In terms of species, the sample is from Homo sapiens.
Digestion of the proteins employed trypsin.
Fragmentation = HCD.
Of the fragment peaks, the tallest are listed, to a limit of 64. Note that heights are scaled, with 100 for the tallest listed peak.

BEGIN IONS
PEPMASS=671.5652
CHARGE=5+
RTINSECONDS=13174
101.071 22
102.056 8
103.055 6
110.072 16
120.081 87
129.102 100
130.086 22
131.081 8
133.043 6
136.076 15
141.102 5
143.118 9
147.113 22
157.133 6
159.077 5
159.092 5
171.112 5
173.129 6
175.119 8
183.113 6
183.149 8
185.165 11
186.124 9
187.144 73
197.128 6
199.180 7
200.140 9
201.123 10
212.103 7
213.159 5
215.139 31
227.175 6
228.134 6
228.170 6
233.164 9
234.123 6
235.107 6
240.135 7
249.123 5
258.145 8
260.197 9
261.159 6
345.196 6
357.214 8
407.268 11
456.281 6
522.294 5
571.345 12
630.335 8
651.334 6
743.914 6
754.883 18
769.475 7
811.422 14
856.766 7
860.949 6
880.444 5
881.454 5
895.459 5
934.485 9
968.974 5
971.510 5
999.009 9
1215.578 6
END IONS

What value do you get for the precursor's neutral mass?
Multiplying (m/z − 1.00728) by 5 gives a neutral mass of 3352.790 Da.

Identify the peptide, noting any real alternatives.
1) TLVKEVVQNFAKEFVISDRKELEEDFIK (confident)

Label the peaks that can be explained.
mz,ion
101.07,immonium Q
102.06,immonium E
120.08,immonium F
129.10,y1-18
130.09,y1-17
147.11,y1
173.13,internal IS-28
183.11,internal IS-18
185.17,internal LV-28
187.14,a2
197.13,b2-18
200.14,internal AK
201.12,internal IS
213.16,internal LV
215.14,b2
228.13,internal VQ
228.17,internal VK
233.16,internal FI-28
240.14,internal KE-18
258.15,internal KE
260.20,y2
261.16,internal FI
357.21,internal VKE
407.27,y3
456.28,internal VKEV
522.29,y4
571.35,b5
651.33,y5
743.91,b13^2
754.88,y12^2
769.48,b7
811.42,y13^2
860.95,y14^2
895.46,y22^3
934.49,y15^2
971.51,y24^3
999.01,y16^2